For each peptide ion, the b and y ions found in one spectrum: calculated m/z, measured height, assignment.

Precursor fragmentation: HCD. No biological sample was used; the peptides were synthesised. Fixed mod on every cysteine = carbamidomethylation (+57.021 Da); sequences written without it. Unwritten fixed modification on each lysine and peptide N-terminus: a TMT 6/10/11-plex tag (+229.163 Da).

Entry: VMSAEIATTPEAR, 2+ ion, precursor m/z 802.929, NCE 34
175.119=68 = y1
246.156=53 = y2
329.239=100 = b1
460.279=40 = b2
472.251=28 = y4
547.311=28 = b3
573.299=11 = y5
618.348=19 = b4
674.347=14 = y6
745.384=19 = y7
747.391=74 = b5
858.468=31 = y8
860.475=37 = b6
931.512=24 = b7
987.511=12 = y9
1032.560=12 = b8
1058.548=14 = y10
1145.580=22 = y11
1276.620=29 = y12
1359.703=5 = b11
1430.740=5 = b12

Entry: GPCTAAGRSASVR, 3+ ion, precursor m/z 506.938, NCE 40
175.119=100 = y1
274.187=7 = y2
287.192=31 = b1
338.198=4 = y6++
361.219=7 = y3
384.244=3 = b2
402.228=3 = y8++
432.257=11 = y4
437.746=6 = y9++
488.270=5 = y10++
500.763=13 = b8++
519.289=37 = y5
544.275=31 = b3
568.285=4 = y11++
579.798=7 = b10++
616.812=18 = y12++
623.314=40 = b11++
645.323=49 = b4
672.848=22 = b12++
716.360=36 = b5
844.418=5 = b7

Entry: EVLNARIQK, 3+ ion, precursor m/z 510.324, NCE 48
359.213=100 = b1
376.276=54 = y1
387.263=2 = y4++
422.782=5 = y5++
456.777=12 = b6++
458.281=86 = b2
479.803=3 = y6++
504.334=40 = y2
513.319=1 = b7++
536.345=4 = y7++
571.365=40 = b3
577.348=2 = b8++
585.880=7 = y8++
617.418=20 = y3
685.408=31 = b4
756.445=14 = b5
958.600=1 = y6

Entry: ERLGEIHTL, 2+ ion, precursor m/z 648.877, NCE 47
132.102=8 = y1
233.150=7 = y2
359.213=12 = b1
370.208=7 = y3
407.735=80 = b5++
464.277=6 = b6++
515.314=11 = b2
532.806=7 = b7++
685.419=10 = b4
814.462=100 = b5
927.546=8 = b6

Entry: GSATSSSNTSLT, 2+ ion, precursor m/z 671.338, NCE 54
120.066=3 = y1
233.150=3 = y2
287.192=25 = b1
374.224=74 = b2
445.261=100 = b3
546.308=59 = b4
633.341=34 = b5
720.373=16 = b6
807.405=4 = b7
921.448=4 = b8

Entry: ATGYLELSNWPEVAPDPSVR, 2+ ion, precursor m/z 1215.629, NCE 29
175.119=6 = y1
301.207=6 = b1
402.255=4 = b2
458.272=100 = y4
459.276=20 = b3
622.340=9 = b4
670.352=7 = y6
735.424=7 = b5
741.389=7 = y7
840.457=4 = y8
864.466=13 = b6
977.551=10 = b7
1064.583=6 = b8
1066.553=14 = y10
1178.625=9 = b9
1252.632=4 = y11
1364.705=14 = b10
1366.675=4 = y12
1453.707=4 = y13
1566.791=4 = y14
1590.800=3 = b12
1689.869=4 = b13
1695.834=3 = y15
1760.906=4 = b14
1808.918=1 = y16
1972.985=11 = b16

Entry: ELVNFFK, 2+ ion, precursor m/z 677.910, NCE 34
359.213=96 = b1
376.276=53 = y1
472.297=92 = b2
523.344=57 = y2
571.365=75 = b3
670.413=49 = y3
685.408=59 = b4
784.456=100 = y4
832.477=43 = b5
883.524=53 = y5
979.545=27 = b6
996.608=53 = y6

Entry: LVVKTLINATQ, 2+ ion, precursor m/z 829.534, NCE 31
147.076=4 = y1
248.124=6 = y2
343.254=24 = b1
433.204=2 = y4
442.323=18 = b2
500.352=18 = b5++
541.391=10 = b3
556.894=61 = b6++
613.436=75 = b7++
670.458=94 = b8++
705.976=100 = b9++
756.500=96 = b10++
898.649=6 = b4
999.697=4 = b5
1112.781=7 = b6
1117.678=6 = y8
1216.746=8 = y9
1225.865=10 = b7
1315.815=8 = y10
1339.908=3 = b8
1410.945=2 = b9